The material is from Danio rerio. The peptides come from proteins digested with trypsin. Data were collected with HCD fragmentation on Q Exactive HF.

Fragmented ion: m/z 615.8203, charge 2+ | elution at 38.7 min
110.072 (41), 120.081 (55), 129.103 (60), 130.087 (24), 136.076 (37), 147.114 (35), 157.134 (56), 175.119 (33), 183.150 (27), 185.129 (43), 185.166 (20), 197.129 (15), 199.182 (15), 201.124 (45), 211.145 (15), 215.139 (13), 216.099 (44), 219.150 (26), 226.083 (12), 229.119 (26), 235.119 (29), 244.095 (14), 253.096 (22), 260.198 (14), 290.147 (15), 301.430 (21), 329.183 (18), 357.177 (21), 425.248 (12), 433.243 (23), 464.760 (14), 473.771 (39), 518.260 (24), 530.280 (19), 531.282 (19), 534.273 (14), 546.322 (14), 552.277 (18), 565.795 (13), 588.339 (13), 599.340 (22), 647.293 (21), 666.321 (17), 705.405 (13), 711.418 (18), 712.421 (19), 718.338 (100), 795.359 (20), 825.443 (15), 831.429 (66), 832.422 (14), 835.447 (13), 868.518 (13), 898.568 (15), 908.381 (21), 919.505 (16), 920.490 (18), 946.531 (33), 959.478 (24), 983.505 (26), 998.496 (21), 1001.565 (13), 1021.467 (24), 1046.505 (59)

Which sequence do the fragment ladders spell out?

Charge 2+ and m/z 615.8203 put the neutral mass of the precursor at 1229.626 Da.

The y ladder begins at 19.018 (water plus a proton) and is read from the C-terminus:
y1 175.119: +156.101 = R
y2 290.147: +115.028 = D
y4 518.260: +228.113 = maybe D + L/I, or E + V, or M + P; order not shown
y5 647.293: +129.033 = E
y6 718.338: +71.045 = A
y7 831.429: +113.091 = L/I
y8 959.478: +128.049 = Q
y9 1046.505: +87.027 = S
The gap from the last y ion to the whole peptide (MH+) is 184.13, which corresponds to maybe A + L/I; order not shown

Partial sequence: [184.13 Da]SQLAE[228.113 Da]DR. Each L may be isoleucine.

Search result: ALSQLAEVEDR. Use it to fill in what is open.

184.13 = AL (calculated 184.121)
228.113 = VE (calculated 228.111)
Total: 1229.625 Da calculated, 1229.626 Da from the precursor.

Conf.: 0.99
Fragment assignments: 157.134 a2, 175.119 y1, 185.129 b2, 290.147 y2, 329.183 int LSQ, 518.260 y4, 647.293 y5, 718.338 y6, 831.429 y7, 959.478 y8, 1046.505 y9
Looks chimeric with: HDLSVNEEGSQTISAQK, charge 3, m/z 614.97; its peaks: 147.114 y1, 253.096 b2, 433.243 y4, 546.322 y5, 552.277 b5, 666.321 b6